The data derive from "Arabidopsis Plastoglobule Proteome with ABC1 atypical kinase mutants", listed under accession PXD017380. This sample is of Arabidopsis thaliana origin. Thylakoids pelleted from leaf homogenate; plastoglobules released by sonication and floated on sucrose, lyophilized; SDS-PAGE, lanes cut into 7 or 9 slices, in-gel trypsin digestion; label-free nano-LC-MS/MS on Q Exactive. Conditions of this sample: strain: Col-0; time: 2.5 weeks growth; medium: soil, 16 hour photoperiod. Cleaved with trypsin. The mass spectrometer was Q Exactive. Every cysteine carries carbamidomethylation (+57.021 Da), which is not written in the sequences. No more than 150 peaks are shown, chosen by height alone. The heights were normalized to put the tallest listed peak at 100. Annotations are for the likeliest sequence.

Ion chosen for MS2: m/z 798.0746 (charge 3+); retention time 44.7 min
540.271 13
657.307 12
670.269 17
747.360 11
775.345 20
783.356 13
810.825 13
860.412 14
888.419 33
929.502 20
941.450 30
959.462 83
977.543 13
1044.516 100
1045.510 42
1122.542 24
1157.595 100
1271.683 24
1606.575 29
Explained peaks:
- 775.35: b9
- 888.42: b10
- 929.50: y8
- 941.45: b11-H2O
- 959.46: b11
- 1044.52: y9
- 1122.54: b12
- 1157.60: y10
Top hit: NVAAGM[+15.9949]TGGLAYILDEDNTLLPK
Confidence: 90%
Other possibilities: n/a
Modifications: oxidation on M6 | Theoretical neutral mass: 2391.1992 Da | Precursor mass error: +1.2 ppm | Intensity explained: 67%